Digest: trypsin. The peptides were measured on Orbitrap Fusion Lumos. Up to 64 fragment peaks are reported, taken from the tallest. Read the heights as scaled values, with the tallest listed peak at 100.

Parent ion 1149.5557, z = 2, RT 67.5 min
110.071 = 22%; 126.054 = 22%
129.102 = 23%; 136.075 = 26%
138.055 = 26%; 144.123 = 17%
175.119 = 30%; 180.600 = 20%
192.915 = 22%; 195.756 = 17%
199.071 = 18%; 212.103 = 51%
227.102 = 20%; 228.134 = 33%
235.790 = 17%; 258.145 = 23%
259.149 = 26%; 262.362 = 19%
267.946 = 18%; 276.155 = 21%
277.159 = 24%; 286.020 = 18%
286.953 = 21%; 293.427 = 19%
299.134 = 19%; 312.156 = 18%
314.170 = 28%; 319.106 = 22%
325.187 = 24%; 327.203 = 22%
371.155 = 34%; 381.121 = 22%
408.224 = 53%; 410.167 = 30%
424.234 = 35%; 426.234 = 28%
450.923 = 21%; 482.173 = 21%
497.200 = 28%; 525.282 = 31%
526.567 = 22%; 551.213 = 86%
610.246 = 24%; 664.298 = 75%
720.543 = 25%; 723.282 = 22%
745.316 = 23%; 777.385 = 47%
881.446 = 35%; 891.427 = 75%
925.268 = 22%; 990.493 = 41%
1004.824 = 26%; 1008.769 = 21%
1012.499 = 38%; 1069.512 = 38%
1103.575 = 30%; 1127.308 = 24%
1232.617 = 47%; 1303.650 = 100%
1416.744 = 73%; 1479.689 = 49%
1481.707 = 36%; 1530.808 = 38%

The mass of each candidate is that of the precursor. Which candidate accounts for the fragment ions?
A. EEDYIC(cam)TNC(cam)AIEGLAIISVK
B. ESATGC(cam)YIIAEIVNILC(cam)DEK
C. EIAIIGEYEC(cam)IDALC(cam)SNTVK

B
Matched b and y ions: 0 for A, 10 for B and 1 for C.

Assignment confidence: 99%
Peak labels: 129.102 [y1-H2O], 136.075 [immonium Y], 199.071 [b2-H2O], 258.145 [y2-H2O], 276.155 [y2], 314.170 [internal-IAE], 319.106 [internal-TGC(cam)], 327.203 [internal-IVN], 371.155 [b4-H2O], 381.121 [internal-GC(cam)Y], 482.173 [internal-TGC(cam)Y], 551.213 [y4], 664.298 [y5], 777.385 [y6], 891.427 [y7], 990.493 [y8], 1103.575 [y9], 1232.617 [y10], 1303.650 [y11], 1416.744 [y12]